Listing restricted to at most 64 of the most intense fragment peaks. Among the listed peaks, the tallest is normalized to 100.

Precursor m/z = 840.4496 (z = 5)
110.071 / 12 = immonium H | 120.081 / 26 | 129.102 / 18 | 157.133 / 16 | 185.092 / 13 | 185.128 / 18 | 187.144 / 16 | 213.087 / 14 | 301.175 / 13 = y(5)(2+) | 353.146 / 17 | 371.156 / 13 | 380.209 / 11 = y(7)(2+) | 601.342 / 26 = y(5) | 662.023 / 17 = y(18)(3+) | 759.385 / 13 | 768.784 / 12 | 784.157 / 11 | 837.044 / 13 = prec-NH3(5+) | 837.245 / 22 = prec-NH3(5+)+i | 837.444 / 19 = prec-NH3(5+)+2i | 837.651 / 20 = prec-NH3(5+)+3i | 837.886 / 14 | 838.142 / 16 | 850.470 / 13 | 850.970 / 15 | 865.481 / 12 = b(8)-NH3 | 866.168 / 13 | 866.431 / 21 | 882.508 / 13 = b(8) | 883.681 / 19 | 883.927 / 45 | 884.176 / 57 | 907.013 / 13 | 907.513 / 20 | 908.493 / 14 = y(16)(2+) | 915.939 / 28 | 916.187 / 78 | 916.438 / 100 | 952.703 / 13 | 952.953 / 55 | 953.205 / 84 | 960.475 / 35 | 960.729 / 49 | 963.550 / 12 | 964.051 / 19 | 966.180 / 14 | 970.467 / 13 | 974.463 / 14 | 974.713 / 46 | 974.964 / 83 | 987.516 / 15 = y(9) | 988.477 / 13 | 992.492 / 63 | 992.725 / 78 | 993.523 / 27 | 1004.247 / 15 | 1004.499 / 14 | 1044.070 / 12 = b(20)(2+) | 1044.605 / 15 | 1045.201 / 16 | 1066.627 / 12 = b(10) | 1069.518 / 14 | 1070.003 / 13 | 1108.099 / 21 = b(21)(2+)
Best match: AVENINKIIAPEISGHDATLQPAIDKIMIDLDGTPNKSR
ID confidence: 60%
Close rivals: something else, 40%
Observed mass: 4197.212 Da

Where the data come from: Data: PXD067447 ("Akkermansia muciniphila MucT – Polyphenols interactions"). Origin (species): Akkermansia muciniphila ATCC BAA-835. Recorded for this sample: strain: MucT (ATCC BAA-835); material: cells; medium: basal medium; treatment: vehicle control; time: 21 h. The digesting enzyme was trypsin. Setup: Orbitrap Exploris 480, HCD.